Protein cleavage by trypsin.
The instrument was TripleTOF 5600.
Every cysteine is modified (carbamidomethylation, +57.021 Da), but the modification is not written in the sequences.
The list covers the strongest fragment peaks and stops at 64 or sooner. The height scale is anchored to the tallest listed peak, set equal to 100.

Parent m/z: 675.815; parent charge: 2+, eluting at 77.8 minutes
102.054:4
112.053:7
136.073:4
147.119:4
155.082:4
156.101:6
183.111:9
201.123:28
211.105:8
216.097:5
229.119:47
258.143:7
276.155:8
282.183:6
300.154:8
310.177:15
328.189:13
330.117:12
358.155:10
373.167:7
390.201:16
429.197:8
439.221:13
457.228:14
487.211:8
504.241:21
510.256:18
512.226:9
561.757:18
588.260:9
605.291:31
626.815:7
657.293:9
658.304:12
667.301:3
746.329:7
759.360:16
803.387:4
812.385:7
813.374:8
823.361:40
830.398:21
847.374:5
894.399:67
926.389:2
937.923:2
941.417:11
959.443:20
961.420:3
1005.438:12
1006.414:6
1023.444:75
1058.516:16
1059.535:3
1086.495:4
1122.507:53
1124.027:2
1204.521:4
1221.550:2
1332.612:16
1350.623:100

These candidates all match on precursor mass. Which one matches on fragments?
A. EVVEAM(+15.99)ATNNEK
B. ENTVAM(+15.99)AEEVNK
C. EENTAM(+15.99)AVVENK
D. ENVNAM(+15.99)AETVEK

Pick A, EVVEAM(+15.99)ATNNEK. For the b and y ions, the match counts are 17 for A, 1 for B, 4 for C and 3 for D.

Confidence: secure
Identified fragments:
- y2, 276.155
- y3, 390.201
- y4, 504.241
- y5, 605.291
- y7, 823.361
- y8, 894.399
- y9, 1023.444
- y9^2+, 512.226
- y10, 1122.507
- y10^2+, 561.757
- b2, 229.119
- b3, 328.189
- b4, 457.228
- b7, 746.329
- b8, 847.374
- b9, 961.420
- b11, 1204.521
- y2-18, 258.143
- y3-17, 373.167
- y4-17, 487.211
- y5-17, 588.260
- y6-18, 658.304
- y7-64, 759.360
- y8-64, 830.398
- y9-64, 959.443
- y9-18, 1005.438
- y9-17, 1006.414
- y10-64, 1058.516
- b2-18, 211.105
- b3-18, 310.177
- b4-18, 439.221
- b5-18, 510.256
- b6-18, 657.293
- a1, 102.054
- a2, 201.123
- p-17^2+, 667.301
- p, 1350.623
- internal TN, 216.097
- internal VEA, 300.154